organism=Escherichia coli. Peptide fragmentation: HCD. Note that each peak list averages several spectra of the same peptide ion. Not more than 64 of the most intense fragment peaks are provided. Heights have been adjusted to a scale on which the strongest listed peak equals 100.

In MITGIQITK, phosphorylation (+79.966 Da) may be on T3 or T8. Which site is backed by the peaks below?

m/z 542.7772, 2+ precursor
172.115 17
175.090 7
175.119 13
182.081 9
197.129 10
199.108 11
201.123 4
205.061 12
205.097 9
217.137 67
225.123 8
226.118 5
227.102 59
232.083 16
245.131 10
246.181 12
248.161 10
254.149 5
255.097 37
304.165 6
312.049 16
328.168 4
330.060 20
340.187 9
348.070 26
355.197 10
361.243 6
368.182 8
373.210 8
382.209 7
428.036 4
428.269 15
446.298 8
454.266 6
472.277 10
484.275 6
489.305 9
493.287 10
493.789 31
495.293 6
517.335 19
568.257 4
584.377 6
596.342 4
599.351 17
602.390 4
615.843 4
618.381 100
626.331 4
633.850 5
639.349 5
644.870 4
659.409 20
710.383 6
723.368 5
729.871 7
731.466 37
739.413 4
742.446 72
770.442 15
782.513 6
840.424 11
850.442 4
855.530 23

The site is T3, and the peptide is written MIT(+79.97)GIQITK. Placement on T3 fits y2+ at 248.161, y4+ at 489.305 and y6+ at 659.409; placement on T8 does not.

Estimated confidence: almost certain, 99%
Assignments: a2+ = 217.137 | b2+ = 245.131 | y2+ = 248.161 | b3-H3PO4+ = 328.168 | y3+ = 361.243 | y8-H3PO4++ = 428.269 | y4-NH3+ = 472.277 | y4+ = 489.305 | precursor-H3PO4++ = 493.789 | y5-H2O+ = 584.377 | y5+ = 602.390 | b6-H3PO4+ = 626.331 | y6+ = 659.409 | b7-H3PO4+ = 739.413 | y7-H3PO4+ = 742.446 | y7+ = 840.424 | y8-H3PO4+ = 855.530